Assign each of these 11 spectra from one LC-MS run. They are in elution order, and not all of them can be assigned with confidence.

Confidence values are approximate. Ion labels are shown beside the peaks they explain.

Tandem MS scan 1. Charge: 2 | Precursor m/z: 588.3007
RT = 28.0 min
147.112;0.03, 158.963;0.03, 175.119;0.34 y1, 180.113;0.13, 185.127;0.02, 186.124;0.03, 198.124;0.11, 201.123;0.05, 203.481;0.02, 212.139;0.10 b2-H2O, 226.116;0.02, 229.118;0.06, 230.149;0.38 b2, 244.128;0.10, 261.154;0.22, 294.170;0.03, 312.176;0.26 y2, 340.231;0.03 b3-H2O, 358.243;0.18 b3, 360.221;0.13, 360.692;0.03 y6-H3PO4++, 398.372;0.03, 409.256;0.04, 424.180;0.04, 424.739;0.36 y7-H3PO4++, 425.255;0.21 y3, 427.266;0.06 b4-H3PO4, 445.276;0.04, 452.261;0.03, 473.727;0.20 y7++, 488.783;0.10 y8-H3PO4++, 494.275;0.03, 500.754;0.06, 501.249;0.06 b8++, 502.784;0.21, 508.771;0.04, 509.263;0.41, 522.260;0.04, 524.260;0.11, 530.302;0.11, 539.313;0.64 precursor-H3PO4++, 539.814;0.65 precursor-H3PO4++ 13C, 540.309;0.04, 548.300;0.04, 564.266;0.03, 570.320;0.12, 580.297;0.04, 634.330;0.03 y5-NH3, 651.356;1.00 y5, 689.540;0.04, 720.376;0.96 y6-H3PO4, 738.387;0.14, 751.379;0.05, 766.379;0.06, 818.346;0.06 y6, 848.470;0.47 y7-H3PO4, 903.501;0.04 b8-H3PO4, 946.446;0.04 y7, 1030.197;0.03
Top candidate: TKKS[Phospho]PEIHR
Confidence: confident
Matched intensity: 69%

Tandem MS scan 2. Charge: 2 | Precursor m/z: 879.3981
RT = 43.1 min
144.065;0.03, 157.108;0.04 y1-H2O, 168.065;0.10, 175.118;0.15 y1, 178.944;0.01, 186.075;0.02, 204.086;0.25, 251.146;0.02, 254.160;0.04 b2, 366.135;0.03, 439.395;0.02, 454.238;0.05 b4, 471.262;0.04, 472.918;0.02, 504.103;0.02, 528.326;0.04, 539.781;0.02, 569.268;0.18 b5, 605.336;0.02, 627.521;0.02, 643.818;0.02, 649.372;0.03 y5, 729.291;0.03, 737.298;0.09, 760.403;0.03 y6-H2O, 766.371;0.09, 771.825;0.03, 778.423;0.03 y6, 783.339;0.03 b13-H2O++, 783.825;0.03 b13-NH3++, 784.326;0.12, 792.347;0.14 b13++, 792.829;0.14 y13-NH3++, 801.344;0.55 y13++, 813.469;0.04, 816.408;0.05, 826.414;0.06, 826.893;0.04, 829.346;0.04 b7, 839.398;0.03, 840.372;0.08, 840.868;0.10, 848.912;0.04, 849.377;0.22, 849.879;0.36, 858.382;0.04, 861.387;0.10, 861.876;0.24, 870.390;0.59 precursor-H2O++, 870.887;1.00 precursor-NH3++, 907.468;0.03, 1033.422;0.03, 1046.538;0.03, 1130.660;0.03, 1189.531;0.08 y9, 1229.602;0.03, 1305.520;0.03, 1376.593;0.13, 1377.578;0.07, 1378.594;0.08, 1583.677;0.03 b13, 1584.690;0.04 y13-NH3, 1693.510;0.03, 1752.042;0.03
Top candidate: RPAEDMEEEQAFKR with a sodium ion in place of a proton (+21.982 Da) (unlocalised)
Confidence: fairly confident

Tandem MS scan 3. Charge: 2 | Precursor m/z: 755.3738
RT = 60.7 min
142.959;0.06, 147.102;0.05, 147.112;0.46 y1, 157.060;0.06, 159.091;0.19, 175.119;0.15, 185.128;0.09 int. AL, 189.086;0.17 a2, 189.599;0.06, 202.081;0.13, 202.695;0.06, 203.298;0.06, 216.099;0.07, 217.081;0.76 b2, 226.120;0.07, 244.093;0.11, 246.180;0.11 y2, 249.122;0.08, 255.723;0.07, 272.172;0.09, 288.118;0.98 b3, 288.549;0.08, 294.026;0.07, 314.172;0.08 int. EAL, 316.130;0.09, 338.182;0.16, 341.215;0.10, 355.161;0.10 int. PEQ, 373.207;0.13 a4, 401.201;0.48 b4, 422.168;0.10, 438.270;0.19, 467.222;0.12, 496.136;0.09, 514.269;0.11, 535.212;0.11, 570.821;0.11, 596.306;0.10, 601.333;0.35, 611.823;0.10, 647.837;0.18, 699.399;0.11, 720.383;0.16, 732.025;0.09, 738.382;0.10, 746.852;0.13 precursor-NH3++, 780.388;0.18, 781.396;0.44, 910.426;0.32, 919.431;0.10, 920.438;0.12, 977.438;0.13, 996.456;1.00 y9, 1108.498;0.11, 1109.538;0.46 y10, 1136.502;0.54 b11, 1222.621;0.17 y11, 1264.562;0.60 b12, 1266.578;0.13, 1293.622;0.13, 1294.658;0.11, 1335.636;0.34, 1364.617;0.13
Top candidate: SEALLSESAPEQVK + a sodium ion in place of a proton (+21.982 Da) (site open)
Confidence: fairly confident

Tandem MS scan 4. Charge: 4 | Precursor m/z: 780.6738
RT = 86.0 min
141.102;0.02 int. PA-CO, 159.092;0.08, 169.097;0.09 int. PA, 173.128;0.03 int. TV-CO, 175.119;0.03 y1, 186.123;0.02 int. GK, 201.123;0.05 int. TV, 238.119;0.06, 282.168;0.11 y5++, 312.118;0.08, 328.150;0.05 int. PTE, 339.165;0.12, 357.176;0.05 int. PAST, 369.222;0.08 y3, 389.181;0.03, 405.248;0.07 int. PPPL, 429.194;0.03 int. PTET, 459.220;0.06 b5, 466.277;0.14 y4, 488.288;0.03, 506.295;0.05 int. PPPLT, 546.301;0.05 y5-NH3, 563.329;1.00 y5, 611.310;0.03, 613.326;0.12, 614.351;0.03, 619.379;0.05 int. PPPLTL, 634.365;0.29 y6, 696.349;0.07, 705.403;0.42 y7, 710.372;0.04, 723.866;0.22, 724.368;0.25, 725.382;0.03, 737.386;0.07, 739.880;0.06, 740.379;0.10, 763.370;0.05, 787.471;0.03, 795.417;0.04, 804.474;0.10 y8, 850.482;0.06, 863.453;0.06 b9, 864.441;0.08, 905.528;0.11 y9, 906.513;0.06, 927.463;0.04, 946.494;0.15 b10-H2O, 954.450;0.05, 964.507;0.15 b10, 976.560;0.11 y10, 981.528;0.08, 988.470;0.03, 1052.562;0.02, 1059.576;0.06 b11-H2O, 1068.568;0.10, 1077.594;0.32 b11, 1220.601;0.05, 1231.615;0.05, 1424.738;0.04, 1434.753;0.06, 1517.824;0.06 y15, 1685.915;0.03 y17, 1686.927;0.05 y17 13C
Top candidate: GTDGKPPPLTLPASTPAPTETLATVAAPPPPR via the M+1 peak
Confidence: fairly confident
Matched intensity: 63%

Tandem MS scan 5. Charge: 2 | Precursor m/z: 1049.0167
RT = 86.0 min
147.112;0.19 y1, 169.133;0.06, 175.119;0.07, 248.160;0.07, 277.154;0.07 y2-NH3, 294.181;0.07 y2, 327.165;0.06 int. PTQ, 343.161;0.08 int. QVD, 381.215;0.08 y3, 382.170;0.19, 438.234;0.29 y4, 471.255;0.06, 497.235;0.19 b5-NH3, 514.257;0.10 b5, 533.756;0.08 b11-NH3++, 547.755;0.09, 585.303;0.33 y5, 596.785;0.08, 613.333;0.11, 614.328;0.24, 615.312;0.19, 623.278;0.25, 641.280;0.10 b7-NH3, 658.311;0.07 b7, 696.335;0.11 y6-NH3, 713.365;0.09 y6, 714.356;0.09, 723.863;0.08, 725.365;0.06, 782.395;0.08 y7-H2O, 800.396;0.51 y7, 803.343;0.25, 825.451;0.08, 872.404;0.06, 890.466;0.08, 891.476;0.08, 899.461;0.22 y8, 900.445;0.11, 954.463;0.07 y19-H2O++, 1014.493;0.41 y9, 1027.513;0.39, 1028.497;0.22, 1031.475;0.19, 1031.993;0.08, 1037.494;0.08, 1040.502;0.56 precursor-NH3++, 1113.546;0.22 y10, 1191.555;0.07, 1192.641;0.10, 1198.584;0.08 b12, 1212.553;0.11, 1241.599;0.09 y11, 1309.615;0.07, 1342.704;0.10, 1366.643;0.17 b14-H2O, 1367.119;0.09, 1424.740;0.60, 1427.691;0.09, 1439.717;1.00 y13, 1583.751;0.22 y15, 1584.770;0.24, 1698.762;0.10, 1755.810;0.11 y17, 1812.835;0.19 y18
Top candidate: [Carbamyl]-KLGGDGSPTQVDVSQFGSFK
Confidence: fairly confident
Matched intensity: 55%

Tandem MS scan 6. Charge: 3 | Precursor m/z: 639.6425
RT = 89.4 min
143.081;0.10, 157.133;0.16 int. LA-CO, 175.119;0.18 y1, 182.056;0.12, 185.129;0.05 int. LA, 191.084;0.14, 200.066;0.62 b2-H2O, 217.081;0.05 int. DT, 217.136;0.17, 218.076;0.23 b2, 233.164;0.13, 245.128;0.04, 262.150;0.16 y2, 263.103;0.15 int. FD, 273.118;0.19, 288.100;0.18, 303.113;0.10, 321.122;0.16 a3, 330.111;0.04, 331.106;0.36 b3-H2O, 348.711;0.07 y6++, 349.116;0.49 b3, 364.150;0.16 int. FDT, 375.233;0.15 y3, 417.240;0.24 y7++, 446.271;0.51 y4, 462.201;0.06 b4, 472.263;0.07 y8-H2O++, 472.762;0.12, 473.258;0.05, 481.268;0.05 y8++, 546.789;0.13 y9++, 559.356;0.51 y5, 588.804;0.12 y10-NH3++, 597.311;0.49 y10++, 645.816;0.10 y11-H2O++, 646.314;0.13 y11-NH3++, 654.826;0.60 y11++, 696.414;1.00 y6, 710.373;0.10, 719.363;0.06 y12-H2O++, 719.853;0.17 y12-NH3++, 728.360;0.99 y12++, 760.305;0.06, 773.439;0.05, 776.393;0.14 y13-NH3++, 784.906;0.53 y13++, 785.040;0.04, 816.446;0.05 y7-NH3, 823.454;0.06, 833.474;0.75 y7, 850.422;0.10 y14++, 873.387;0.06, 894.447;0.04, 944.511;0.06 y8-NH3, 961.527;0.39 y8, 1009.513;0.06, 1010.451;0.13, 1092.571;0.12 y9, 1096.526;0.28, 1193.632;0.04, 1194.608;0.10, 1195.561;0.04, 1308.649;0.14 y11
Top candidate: [Carbamyl]-SSMLFDTMQHHLALSR
Confidence: fairly confident
Matched intensity: 81%

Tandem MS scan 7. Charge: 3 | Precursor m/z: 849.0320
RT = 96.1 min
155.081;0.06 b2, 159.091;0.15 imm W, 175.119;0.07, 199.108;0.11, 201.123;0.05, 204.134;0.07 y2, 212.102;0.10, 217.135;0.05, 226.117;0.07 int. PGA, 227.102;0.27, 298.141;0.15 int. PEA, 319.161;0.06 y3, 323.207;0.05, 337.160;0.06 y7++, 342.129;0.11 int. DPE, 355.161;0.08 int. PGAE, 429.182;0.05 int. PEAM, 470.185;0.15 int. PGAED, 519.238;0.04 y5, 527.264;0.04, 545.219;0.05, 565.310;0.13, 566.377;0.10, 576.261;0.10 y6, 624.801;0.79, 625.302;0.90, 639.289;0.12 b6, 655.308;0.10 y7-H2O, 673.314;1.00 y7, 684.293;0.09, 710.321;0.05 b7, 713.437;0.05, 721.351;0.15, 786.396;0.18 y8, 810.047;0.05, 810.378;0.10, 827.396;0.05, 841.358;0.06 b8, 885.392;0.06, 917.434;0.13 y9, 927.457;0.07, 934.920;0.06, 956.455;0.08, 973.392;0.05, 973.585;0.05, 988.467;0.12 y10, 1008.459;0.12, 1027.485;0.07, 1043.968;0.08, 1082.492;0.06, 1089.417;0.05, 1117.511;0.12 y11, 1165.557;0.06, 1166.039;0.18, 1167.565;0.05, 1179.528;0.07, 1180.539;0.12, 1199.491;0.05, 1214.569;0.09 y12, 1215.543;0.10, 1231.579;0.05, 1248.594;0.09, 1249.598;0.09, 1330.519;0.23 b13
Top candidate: GPSPNWAMEGGMDPEAMLPGAEDGK via the M+1 peak
Confidence: confident
Matched intensity: 41%

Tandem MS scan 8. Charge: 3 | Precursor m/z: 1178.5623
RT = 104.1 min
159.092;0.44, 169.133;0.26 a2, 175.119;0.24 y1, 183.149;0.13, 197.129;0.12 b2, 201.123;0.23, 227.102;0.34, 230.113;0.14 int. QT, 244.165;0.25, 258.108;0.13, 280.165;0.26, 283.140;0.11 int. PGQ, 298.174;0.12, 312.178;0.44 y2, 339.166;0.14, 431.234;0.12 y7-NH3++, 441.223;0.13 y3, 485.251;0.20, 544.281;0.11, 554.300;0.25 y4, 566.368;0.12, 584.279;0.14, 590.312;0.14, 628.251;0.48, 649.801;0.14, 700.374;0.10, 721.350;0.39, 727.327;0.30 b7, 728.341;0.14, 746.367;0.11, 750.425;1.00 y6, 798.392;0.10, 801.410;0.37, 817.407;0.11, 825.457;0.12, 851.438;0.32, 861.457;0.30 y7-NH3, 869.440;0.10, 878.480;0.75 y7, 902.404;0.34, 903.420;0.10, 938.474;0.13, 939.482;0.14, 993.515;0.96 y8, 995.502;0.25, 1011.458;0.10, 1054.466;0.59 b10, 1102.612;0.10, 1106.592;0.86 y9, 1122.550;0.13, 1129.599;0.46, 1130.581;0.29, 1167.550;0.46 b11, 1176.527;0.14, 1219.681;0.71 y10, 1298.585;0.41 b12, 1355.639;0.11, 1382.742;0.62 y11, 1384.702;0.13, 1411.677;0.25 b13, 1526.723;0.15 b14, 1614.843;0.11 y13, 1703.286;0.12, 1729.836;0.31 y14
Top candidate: VPGQTEDPTELMLDNYDTMYLLDQPVLEHR via the M+1 peak
Confidence: fairly confident
Matched intensity: 55%

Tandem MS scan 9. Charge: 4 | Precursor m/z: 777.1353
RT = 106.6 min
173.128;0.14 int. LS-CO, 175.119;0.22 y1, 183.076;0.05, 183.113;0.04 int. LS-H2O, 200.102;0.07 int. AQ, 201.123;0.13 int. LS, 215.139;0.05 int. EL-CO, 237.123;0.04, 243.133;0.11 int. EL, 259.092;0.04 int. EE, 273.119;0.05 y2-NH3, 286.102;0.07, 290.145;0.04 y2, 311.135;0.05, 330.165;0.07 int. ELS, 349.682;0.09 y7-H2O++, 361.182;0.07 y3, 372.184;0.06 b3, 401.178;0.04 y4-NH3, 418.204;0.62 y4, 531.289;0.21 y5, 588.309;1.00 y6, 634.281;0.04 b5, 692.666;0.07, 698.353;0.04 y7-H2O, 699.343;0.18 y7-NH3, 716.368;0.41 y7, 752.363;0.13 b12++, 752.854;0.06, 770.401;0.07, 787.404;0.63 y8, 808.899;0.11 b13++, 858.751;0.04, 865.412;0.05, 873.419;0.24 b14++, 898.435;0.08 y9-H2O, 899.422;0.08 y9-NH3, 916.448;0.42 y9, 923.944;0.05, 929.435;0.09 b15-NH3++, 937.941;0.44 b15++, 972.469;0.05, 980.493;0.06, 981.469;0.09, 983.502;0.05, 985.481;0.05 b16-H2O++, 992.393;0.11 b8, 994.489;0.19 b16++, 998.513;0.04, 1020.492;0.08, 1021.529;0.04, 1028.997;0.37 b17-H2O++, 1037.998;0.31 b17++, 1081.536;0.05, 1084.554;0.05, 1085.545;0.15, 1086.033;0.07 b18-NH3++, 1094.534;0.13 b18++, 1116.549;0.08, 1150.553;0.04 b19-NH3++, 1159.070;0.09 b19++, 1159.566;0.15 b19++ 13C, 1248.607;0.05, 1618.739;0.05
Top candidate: KQDFDENDILRELEELSLEAQGIGADR via the M+2 peak
Confidence: confident
Matched intensity: 84%

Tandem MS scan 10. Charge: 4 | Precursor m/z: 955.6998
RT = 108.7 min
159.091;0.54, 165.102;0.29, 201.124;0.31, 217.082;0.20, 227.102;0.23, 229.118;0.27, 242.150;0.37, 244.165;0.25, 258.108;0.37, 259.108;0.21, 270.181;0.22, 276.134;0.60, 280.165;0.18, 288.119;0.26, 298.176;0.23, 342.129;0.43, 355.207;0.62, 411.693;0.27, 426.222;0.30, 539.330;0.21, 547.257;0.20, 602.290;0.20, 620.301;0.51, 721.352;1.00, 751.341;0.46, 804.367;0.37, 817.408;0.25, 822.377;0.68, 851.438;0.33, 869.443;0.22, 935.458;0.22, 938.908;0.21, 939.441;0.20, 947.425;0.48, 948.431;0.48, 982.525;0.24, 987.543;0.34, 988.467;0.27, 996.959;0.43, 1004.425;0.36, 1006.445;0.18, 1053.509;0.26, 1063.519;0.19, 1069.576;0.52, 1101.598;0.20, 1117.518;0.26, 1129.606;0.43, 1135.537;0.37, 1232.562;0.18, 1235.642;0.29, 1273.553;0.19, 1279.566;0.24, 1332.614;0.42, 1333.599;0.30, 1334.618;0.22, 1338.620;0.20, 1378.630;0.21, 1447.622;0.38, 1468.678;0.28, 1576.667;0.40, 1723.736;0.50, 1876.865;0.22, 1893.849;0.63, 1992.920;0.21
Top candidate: no confident match

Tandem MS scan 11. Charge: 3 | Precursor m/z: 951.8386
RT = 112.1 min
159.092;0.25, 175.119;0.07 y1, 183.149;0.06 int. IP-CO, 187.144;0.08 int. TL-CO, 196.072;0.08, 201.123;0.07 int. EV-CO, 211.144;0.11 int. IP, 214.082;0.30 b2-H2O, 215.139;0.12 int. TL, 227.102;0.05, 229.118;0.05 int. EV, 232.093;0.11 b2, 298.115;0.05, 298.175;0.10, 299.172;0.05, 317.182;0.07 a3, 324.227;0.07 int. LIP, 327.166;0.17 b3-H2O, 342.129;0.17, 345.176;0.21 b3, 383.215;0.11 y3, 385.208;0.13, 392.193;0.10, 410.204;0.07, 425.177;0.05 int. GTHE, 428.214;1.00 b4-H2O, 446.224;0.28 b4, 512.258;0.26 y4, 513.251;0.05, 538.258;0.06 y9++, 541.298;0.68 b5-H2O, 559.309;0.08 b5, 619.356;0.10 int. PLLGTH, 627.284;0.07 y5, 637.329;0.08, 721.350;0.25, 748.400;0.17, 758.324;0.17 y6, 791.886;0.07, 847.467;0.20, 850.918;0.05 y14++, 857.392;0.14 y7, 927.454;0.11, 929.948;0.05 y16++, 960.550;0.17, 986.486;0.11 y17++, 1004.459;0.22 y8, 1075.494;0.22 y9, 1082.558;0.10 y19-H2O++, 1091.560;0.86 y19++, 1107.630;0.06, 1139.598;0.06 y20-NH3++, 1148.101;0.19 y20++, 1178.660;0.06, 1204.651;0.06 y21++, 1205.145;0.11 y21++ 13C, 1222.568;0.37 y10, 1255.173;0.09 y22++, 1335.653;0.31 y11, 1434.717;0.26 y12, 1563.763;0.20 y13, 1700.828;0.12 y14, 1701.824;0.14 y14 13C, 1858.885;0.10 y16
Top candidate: [Carbamyl]-STLTLIPLLGTHEVIFAFVMDEHAR
Confidence: fairly confident
Matched intensity: 78%

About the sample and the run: Species: Rattus norvegicus. Sample details: material: beta cell line (insulinoma cells); extract: anti-FLAG co-immunoprecipitate, on-bead tryptic digest. The sample was digested using trypsin. Mass spectrometer Q Exactive, fragmentation HCD.